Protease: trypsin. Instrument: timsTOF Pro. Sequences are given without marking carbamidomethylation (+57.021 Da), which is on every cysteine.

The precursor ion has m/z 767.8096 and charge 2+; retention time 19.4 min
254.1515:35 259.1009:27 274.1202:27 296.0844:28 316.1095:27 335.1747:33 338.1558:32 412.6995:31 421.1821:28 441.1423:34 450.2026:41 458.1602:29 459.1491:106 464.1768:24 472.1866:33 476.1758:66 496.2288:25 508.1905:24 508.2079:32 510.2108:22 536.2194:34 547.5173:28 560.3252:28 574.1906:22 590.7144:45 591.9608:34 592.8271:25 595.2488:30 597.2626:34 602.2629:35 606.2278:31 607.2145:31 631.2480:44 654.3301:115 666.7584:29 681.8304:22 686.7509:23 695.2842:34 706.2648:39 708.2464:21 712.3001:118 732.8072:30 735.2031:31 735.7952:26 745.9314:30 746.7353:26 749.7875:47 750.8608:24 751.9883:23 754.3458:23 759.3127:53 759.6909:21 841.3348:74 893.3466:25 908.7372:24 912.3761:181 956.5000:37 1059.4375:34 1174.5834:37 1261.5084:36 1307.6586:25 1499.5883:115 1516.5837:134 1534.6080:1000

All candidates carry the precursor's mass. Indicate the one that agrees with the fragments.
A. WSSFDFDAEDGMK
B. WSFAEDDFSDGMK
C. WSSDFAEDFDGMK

C, peptide WSSDFAEDFDGMK.

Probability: 0.99
Fragment assignments: 1534.61 parent, 912.38 y(8), 712.30 y(6), 841.33 y(7), 476.18 b(4), 759.31 parent-NH3++, 631.25 y(11)++, 450.20 y(4), 1261.51 y(11), 597.26 y(5), 1059.44 y(9), 695.28 y(6)-NH3, 335.17 y(3), 458.16 b(4)-H2O, 274.12 b(2)